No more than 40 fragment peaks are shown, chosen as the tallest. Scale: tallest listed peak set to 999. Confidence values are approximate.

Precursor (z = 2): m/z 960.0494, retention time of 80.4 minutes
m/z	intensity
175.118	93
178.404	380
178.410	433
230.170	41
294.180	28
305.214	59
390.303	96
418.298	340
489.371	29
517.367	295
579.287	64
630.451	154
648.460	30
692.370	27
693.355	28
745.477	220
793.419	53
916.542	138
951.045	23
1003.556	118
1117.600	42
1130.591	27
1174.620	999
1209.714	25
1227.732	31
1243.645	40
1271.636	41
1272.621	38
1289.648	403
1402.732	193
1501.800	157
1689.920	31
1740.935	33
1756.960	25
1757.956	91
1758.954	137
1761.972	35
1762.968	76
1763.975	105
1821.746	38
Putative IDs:
1) [TMTpro]-LVIN[Deamidated]GNPITIFQER - 99%
Monoisotopic mass: 1918.0849 Da | Matched intensity: 70% | Backbone bonds with an ion: 10 of 13 | Taxon: Homo sapiens | Observed mass: 1918.084 Da | Stretches of unproven order: P7-I8, F11-E13
Peak identities: y(1) = 175.12 | y(4) = 579.29 | y(5) = 692.37 | y(6) = 793.42 | y(8) = 1003.56 | y(9) = 1117.60 | y(10) = 1174.62 | y(11) = 1289.65 | y(12) = 1402.73 | y(13) = 1501.80 | b(1) = 418.30 | b(2) = 517.37 | b(3) = 630.45 | b(4) = 745.48 | b(6) = 916.54 | b(9) = 1227.73 | y(11)-18 = 1271.64 | y(11)-17 = 1272.62 | y(12)-17^2+ = 693.36 | b(9)-18 = 1209.71 | a(1) = 390.30 | a(2) = 489.37 | precursor-18^2+ = 951.05 | intact tag = 305.21

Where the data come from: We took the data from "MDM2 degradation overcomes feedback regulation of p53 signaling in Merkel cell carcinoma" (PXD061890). Sampled organism(s): Homo sapiens. Digestion protease: trypsin. Instrument = Orbitrap Fusion Lumos; fragmentation = HCD.